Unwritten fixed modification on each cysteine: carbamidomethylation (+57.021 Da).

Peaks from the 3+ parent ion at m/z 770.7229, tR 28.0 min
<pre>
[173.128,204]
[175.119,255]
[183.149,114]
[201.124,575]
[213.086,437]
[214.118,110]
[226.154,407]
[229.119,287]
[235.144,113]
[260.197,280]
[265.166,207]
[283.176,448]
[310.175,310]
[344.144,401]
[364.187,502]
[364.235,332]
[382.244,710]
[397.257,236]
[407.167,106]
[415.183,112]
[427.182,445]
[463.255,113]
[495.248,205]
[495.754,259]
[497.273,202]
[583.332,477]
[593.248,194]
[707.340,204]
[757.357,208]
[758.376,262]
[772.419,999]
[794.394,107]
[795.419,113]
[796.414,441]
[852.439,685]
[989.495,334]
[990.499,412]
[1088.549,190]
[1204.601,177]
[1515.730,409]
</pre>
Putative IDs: {"GPKVDIDAPDVDVHGPDWHLK": "medium", "GPKVDIN[Deamidated]APDVDVHGPDWHLK": "very low"}
Different peptides fit this precursor.
Measured neutral mass: 2309.147 Da
Matched peaks for the first candidate: int DI-CO 201.124; int PD 213.086; int PK 226.154; int DI 229.119; y2+ 260.197; b3-H2O+ 265.166; b3+ 283.176; int DID 344.144; b4-H2O+ 364.235; b4+ 382.244; y3+ 397.257; int HGPD 407.167; int DIDA 415.183; int PDVD 427.182; y8++ 495.248; b10-H2O++ 495.754; b5+ 497.273; y4+ 583.332; b15++ 758.376; y6+ 795.419; b8+ 796.414; y7+ 852.439; y8+ 989.495; b10-H2O+ 990.499; y9+ 1088.549; b12-H2O+ 1204.601; b15+ 1515.730

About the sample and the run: Biological source: Homo sapiens. The sample: material: lung tissue; clinical group: lung squamous cell carcinoma tumor; method: label-free LC-MS/MS, Q Exactive, basic reversed-phase fractionation; fraction: bRPLC fraction 02. Cleaved with trypsin. The data were collected using HCD fragmentation.